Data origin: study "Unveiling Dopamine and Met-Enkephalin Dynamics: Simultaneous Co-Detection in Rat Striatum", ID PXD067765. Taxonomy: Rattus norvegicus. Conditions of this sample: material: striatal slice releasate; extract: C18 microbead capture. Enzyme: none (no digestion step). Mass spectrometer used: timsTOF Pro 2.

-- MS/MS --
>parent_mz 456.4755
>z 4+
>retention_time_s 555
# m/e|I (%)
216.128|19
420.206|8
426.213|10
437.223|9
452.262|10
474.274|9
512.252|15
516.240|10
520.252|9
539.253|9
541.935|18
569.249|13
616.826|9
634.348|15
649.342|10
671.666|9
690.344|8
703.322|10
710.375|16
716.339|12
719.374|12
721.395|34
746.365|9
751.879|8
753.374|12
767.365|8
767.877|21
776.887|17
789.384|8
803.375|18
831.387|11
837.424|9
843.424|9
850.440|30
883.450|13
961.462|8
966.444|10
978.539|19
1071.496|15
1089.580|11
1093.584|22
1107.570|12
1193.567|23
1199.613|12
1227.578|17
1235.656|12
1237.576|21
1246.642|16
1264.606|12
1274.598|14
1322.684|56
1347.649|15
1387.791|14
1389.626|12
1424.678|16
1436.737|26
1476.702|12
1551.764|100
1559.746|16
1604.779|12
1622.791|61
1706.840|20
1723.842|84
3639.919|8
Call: VTADNSKEKESRFPSK, probability 0.90
PTMs: none | Backbone bonds with an ion: 11 of 15 | Species: Rattus norvegicus
Matched peaks:
m/z 634.348: y5
m/z 721.395: y6
m/z 850.440: y7
m/z 978.539: y8
m/z 1107.570: y9
m/z 1235.656: y10
m/z 1322.684: y11
m/z 1436.737: y12
m/z 1551.764: y13
m/z 1622.791: y14
m/z 1723.842: y15
m/z 716.339: b7
m/z 216.128: y2-H2O
m/z 1089.580: y9-H2O
m/z 710.375: y12-NH3^2
m/z 767.365: y13-H2O^2
m/z 767.877: y13-NH3^2
m/z 1604.779: y14-H2O
m/z 803.375: y14-NH3^2
m/z 1706.840: y15-NH3
m/z 520.252: ESRF internal